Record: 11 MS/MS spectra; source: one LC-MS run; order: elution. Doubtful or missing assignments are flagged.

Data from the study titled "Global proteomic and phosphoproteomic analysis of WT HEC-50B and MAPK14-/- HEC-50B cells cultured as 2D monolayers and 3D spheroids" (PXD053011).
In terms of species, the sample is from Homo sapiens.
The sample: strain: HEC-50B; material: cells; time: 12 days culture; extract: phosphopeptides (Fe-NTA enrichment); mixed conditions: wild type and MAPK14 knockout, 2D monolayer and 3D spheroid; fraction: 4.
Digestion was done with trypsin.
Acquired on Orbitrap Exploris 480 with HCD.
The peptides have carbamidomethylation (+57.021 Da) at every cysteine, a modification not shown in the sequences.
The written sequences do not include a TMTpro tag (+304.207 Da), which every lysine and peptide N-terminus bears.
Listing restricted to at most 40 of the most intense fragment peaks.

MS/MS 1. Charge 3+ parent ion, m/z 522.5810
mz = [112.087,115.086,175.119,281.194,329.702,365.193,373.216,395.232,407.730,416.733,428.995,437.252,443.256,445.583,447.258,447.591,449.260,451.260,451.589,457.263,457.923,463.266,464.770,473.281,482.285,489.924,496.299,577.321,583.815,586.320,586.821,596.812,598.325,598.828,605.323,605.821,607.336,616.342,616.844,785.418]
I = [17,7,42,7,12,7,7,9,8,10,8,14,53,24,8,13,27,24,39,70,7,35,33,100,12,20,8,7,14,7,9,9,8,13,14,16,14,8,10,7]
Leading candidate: no reliable match
Measured neutral mass: 1564.721 Da

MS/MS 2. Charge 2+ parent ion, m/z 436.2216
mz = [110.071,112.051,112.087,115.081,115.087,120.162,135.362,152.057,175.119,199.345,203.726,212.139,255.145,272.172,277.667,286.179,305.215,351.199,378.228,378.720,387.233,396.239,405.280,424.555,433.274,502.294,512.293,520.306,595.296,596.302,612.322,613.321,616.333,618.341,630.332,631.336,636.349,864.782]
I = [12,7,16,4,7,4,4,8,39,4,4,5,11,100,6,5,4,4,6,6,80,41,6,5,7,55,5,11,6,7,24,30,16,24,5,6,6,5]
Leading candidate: no reliable match
Measured neutral mass: 870.429 Da

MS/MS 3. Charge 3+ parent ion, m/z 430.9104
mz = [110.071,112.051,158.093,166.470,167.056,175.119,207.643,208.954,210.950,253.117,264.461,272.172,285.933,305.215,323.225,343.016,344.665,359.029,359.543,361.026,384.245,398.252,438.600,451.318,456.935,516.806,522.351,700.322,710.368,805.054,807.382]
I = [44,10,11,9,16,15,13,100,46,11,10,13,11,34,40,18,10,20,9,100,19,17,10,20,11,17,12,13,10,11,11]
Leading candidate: none found
Measured neutral mass: 1289.709 Da

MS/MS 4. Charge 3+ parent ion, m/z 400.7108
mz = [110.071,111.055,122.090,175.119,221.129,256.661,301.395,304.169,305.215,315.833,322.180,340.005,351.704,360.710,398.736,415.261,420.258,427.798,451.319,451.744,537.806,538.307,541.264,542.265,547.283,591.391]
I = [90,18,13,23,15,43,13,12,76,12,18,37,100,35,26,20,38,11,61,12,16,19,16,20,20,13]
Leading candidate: no peptide assigned
Measured neutral mass: 1199.111 Da

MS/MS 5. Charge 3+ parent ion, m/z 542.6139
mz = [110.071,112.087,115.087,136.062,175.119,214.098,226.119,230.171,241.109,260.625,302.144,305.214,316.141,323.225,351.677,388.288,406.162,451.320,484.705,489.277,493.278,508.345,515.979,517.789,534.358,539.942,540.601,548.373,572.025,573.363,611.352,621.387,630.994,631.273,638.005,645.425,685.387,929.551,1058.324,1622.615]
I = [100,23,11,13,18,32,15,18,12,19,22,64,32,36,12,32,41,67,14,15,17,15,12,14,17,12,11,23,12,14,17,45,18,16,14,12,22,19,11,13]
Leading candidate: no confident match
Measured neutral mass: 1624.820 Da

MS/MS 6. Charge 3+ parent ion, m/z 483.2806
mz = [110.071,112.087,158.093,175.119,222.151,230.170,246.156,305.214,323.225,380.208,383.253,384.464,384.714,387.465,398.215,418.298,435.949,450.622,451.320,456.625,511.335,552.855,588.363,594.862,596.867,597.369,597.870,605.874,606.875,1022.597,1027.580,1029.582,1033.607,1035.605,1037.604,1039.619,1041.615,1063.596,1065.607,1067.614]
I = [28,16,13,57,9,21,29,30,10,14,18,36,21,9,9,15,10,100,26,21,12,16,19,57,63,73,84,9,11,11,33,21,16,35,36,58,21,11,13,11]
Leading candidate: IGGKGT[Phospho]AR (prob. 0.75)
Measured neutral mass: 1446.820 Da
Peak labels: imm R-NH3 at 112.087 | y1-NH3 at 158.093 | y1 at 175.119 | y2 at 246.156 | tag ion at 305.214 | b1 at 418.298 | prec-H3PO4+++ at 450.622 | b5++ at 511.335 | b6-H3PO4++ at 552.855 | b7-H3PO4++ at 588.363

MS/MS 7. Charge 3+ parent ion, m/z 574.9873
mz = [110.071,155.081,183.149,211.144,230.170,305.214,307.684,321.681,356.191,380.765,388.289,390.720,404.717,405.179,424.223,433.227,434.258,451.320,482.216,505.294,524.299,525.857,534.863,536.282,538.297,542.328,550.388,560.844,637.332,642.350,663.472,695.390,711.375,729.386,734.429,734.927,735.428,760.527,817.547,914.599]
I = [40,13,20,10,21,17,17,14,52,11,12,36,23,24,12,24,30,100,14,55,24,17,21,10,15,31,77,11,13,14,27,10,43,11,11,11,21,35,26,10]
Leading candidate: unknown
Measured neutral mass: 1721.940 Da

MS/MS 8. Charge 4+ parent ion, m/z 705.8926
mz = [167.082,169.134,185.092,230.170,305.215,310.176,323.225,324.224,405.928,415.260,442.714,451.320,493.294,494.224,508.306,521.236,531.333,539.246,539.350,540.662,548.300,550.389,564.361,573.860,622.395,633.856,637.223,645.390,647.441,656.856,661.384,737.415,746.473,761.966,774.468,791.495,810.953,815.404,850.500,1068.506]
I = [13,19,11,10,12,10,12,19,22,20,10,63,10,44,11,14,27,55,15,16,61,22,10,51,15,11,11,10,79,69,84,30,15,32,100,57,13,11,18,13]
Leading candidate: none found
Measured neutral mass: 2819.541 Da

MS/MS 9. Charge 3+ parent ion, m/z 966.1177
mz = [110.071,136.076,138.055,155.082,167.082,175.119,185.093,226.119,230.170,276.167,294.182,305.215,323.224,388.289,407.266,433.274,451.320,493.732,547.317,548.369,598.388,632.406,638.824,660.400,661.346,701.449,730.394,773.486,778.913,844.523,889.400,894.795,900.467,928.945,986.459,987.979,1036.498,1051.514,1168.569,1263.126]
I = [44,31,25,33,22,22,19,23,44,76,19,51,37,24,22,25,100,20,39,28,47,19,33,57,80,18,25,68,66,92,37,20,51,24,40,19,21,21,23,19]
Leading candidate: no reliable match
Measured neutral mass: 2895.331 Da

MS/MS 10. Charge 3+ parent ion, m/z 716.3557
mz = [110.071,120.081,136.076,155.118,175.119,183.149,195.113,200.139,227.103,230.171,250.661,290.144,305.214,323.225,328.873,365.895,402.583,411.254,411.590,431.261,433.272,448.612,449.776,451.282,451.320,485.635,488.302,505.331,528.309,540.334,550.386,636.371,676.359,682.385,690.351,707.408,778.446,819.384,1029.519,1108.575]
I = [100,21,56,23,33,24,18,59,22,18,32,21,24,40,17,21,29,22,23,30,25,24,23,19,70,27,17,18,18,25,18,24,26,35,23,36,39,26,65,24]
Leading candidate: ISMAAYVSGELEHVT[Phospho]R (prob. 0.35); alternatively ISMAAYVS[Phospho]GELEHVTR (prob. 0.25)
Localization is not certain.
Measured neutral mass: 2146.045 Da
Peak labels (top candidate): imm H at 110.071 | imm Y at 136.076 | y1 at 175.119 | tag ion at 305.214 | b2 at 505.331 | b3 at 636.371 | b4 at 707.408 | b5 at 778.446 | y10-H3PO4 at 1108.575

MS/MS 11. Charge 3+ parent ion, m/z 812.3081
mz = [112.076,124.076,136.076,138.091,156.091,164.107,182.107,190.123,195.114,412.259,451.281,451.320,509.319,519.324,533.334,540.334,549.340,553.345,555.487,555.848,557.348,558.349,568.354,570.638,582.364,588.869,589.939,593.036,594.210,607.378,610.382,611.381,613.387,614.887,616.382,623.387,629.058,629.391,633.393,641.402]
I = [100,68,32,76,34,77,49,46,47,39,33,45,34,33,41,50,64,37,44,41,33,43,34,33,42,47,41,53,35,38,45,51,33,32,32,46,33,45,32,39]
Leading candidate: unassigned
Measured neutral mass: 2433.902 Da